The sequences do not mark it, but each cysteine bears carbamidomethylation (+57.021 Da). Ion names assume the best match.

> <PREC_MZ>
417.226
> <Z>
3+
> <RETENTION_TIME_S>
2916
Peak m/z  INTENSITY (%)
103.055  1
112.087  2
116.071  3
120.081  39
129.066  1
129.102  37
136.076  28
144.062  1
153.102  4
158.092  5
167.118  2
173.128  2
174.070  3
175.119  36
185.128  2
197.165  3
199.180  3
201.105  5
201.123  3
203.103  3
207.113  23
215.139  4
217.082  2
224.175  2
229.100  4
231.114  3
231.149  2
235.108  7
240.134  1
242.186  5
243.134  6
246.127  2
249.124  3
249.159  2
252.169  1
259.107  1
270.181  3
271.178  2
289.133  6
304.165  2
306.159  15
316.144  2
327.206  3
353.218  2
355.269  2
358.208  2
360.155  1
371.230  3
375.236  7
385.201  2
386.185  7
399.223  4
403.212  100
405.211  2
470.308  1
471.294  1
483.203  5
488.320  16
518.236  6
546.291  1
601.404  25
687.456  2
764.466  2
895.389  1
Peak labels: immonium R-NH3 (112.087); immonium F (120.081); y1-NH3 (158.092); y1 (175.119); internal-PM-CO (201.105); internal-IE-CO (215.139); internal-TD (217.082); b2-H2O (224.175); internal-PM (229.100); internal-FT-H2O (231.114); b2 (242.186); internal-IE (243.134); internal-FT (249.124); y2-NH3 (289.133); y2 (306.159); internal-KIE-H2O (353.218); b3 (355.269); b6-NH3 2+ (358.208); internal-KIE (371.230); y3-H2O (385.201); y3-NH3 (386.185); y3 (403.212); y4 (518.236)
Call: IKIEFTDPMR - 0.98
Modifications: none | Formula: C56H92N14O16S | Bond coverage: 6 of 9 | Protein match: Beta sliding clamp (dnaN, A0A0B7GV75) | Position in protein: 336-345 | Observed mass: 1248.656 Da | Order taken from the database: I1-K2, E4-T6

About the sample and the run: Recorded for this sample: material: cell pellet. Proteins were subjected to digestion with trypsin. MS instrument: Q Exactive.